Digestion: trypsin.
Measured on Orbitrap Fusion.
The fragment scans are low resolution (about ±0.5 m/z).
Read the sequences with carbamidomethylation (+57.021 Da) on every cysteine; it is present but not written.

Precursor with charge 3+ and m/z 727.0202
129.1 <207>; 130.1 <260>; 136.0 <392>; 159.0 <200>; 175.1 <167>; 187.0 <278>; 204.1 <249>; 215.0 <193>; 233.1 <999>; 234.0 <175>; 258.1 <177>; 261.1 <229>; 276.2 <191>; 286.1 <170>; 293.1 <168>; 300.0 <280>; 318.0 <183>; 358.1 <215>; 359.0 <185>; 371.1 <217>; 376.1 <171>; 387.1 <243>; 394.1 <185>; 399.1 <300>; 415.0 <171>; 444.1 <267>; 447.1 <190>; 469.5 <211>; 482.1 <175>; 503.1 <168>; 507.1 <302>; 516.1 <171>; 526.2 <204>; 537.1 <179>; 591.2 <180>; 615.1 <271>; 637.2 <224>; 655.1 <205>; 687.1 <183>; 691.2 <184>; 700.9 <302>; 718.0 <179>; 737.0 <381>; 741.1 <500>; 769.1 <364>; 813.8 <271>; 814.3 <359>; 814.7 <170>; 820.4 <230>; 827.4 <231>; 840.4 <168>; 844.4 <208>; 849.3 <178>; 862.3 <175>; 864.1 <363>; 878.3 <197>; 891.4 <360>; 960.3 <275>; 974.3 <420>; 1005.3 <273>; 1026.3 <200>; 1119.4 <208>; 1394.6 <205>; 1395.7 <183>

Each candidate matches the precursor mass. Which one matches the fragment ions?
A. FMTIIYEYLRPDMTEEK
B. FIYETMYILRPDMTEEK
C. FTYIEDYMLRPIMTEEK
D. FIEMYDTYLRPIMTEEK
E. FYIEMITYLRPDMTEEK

Choice B, FIYETMYILRPDMTEEK. The b and y ions that match come to 7 for A, 10 for B, 4 for C, 6 for D and 7 for E.

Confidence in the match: 0.99
Marked peaks:
129.1: y1-H2O+
136.0: Y immonium
233.1: a2+
258.1: y2-H2O+
261.1: b2+
276.2: y2+
387.1: y3-H2O+
503.1: y8++
637.2: y5+
814.3: y13++
849.3: y7+
878.3: y14++
960.3: y15++
1005.3: y8+
1394.6: y11+
1395.7: y11+ 13C